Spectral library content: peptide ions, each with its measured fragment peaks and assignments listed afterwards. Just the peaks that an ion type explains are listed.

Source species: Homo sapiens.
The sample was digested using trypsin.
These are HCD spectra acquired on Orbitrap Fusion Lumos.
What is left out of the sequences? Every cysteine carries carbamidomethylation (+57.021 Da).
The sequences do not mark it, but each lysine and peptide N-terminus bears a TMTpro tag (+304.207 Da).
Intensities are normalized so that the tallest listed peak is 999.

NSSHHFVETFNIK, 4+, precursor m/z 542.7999
1) 110.071   187 = immonium H
2) 120.081   479 = immonium F
3) 257.139   19 = int(HF-CO)
4) 262.118   27 = int(FN)
5) 285.134   39 = int(HF)
6) 305.214   76 = intact tag
7) 365.694   37 = b_4++
8) 419.258   36 = b_1
9) 434.223   443 = b_5++
10) 451.320   999 = y_1
11) 507.758   426 = b_6++
12) 513.246   19 = int(HFVE)
13) 557.292   245 = b_7++
14) 564.404   176 = y_2
15) 593.322   54 = b_3
16) 621.813   262 = b_8++
17) 661.421   116 = y_3-NH3
18) 663.332   417 = b_9-H2O++
19) 672.337   84 = b_9++
20) 678.447   83 = y_3
21) 702.385   53 = a_4
22) 712.368   21 = b_4-H2O
23) 730.381   326 = b_4
24) 736.867   31 = b_10-H2O++
25) 737.368   38 = b_10-H2O++ isotope
26) 802.893   76 = b_11++
27) 808.489   27 = y_4-NH3
28) 839.444   21 = a_5
29) 867.439   48 = b_5
Conf.: 0.99